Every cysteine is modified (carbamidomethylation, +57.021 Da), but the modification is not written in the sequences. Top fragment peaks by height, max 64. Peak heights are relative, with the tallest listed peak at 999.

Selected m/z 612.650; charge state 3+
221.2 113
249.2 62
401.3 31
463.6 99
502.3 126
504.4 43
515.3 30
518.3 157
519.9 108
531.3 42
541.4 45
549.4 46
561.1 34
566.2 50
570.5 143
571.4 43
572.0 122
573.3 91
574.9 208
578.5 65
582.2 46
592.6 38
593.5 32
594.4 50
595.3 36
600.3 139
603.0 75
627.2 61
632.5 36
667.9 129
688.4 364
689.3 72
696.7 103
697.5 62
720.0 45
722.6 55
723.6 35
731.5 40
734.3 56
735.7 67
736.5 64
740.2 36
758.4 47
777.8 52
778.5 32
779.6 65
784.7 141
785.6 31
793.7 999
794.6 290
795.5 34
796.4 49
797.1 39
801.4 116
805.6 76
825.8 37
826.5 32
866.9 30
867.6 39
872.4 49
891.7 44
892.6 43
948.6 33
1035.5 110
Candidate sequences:
1. IIESPAFNYLDAPVMR (prob. 99%)
Modifications: none | Molecular formula: C84H130N20O24S | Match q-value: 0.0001
Annotation:
221.2 113 unknown
249.2 62 unknown
401.3 31 unknown
463.6 99 unknown
502.3 126 y4
504.4 43 unknown
515.3 30 unknown
518.3 157 b9++
519.9 108 unknown
531.3 42 unknown
541.4 45 unknown
549.4 46 unknown
561.1 34 unknown
566.2 50 unknown
570.5 143 unknown
571.4 43 unknown
572.0 122 unknown
573.3 91 y5
574.9 208 b10++
578.5 65 unknown
582.2 46 unknown
592.6 38 unknown
593.5 32 unknown
594.4 50 unknown
595.3 36 unknown
600.3 139 unknown
603.0 75 unknown
627.2 61 unknown
632.5 36 unknown
667.9 129 b12++
688.4 364 y6
689.3 72 y6 iso1
696.7 103 unknown
697.5 62 unknown
720.0 45 unknown
722.6 55 unknown
723.6 35 unknown
731.5 40 unknown
734.3 56 unknown
735.7 67 unknown
736.5 64 unknown
740.2 36 unknown
758.4 47 b7
777.8 52 unknown
778.5 32 unknown
779.6 65 unknown
784.7 141 unknown
785.6 31 unknown
793.7 999 unknown
794.6 290 unknown
795.5 34 unknown
796.4 49 unknown
797.1 39 unknown
801.4 116 y7
805.6 76 unknown
825.8 37 unknown
826.5 32 unknown
866.9 30 unknown
867.6 39 unknown
872.4 49 b8
891.7 44 unknown
892.6 43 unknown
948.6 33 unknown
1035.5 110 b9

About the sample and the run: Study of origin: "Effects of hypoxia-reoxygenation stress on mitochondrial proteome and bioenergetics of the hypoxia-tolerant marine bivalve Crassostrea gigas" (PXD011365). Sample organism: Magallana gigas. The sample: material: gill mitochondria; extract: phosphoprotein-enriched mitochondrial proteins. Protein cleavage by trypsin. The spectra were recorded with CID fragmentation. Fragments were measured at unit resolution, so match them within 0.5 m/z.